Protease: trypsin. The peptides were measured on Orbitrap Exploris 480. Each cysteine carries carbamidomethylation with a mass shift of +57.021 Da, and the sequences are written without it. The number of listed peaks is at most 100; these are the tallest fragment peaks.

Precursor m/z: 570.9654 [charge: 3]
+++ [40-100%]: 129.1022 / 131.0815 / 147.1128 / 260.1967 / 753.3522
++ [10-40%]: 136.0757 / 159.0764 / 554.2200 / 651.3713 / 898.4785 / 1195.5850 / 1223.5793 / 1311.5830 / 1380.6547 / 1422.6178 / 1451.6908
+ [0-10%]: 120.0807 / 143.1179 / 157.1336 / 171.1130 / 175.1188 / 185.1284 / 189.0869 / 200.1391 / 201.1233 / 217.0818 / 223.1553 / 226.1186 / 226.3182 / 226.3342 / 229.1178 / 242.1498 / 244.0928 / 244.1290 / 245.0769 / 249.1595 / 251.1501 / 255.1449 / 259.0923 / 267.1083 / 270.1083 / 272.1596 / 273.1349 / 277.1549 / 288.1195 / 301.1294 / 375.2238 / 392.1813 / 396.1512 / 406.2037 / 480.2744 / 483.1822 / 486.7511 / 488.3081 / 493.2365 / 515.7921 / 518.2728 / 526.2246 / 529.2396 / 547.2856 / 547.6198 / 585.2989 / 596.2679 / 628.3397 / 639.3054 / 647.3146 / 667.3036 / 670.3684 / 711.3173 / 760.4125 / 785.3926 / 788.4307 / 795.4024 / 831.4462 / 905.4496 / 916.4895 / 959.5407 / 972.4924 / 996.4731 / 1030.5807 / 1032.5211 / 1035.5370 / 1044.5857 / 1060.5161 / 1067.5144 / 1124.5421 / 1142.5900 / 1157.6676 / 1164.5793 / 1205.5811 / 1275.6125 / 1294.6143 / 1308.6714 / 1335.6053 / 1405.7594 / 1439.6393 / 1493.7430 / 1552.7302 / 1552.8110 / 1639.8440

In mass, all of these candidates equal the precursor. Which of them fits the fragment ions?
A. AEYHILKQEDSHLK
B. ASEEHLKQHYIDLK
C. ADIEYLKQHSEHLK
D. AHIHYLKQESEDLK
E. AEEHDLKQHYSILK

ASEEHLKQHYIDLK, candidate B. Matched b and y ion counts: 4 for A, 19 for B, 4 for C, 5 for D and 4 for E.

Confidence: confident
What each peak is: [(147.11, "y1"), (260.20, "y2"), (375.22, "y3"), (488.31, "y4"), (651.37, "y5"), (788.43, "y6"), (916.49, "y7"), (1044.59, "y8"), (1157.67, "y9"), (1552.81, "y12"), (518.27, "y12 3+"), (1639.84, "y13"), (547.29, "y13 3+"), (159.08, "b2"), (288.12, "b3"), (554.22, "b5"), (667.30, "b6"), (795.40, "b7"), (1060.52, "b9"), (1223.58, "b10"), (1451.69, "b12"), (129.10, "y1-H2O"), (898.48, "y7-H2O"), (1405.76, "y11-H2O"), (270.11, "b3-H2O"), (905.45, "b8-H2O"), (131.08, "a2"), (526.22, "a5"), (639.31, "a6"), (1032.52, "a9"), (1195.59, "a10"), (189.09, "int SE-CO"), (201.12, "int ID-CO"), (217.08, "int SE"), (223.16, "int HL-CO"), (229.12, "int ID"), (249.16, "int YI-CO"), (251.15, "int HL"), (259.09, "int EE"), (267.11, "int EH"), (273.13, "int HY-CO"), (277.15, "int YI"), (301.13, "int HY"), (392.18, "int YID"), (396.15, "int EEH"), (483.18, "int SEEH"), (529.24, "int HYID"), (136.08, "imm Y"), (547.62, "y13 3+ isotope")]
Probably mixed in: SALQDEADKPYSSGSR (3+, m/z 570.94): y1 175.12, b3 272.16, y4 406.20, y5 493.24, y7 753.35, y9 996.47, y10 1067.51, y12 1311.58, y13 1439.64, y14 1552.73